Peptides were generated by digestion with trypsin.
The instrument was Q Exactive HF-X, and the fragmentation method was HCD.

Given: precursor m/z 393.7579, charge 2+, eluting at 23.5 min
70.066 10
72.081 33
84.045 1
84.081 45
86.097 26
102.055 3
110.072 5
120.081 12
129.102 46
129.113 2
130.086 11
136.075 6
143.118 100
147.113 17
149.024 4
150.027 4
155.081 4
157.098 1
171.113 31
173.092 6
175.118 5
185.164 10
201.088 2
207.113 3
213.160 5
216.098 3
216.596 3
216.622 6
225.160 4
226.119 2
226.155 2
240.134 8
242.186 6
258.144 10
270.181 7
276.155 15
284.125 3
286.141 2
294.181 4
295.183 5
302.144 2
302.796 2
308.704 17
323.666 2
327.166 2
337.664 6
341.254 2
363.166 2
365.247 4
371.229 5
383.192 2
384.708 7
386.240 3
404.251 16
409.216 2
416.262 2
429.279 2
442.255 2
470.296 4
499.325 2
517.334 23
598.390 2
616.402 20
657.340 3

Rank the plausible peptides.
GLVLKEK - 0.99

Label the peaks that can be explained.
imm V (72.081); imm E-H2O (84.045); imm K-NH3 (84.081); imm L/I (86.097); imm E (102.055); y1-H2O (129.102); y1-NH3 (130.086); a2 (143.118); y1 (147.113); b2 (171.113); internal LV-CO (185.164); internal LV (213.160); a3 (242.186); y2-H2O (258.144); b3 (270.181); y2 (276.155); y5++ (308.704); internal VLK (341.254); y6++ (365.247); internal LKE (371.229); y3-H2O (386.240); y3 (404.251); internal VLKE (470.296); y4-H2O (499.325); y4 (517.334); y5-H2O (598.390); y5 (616.402)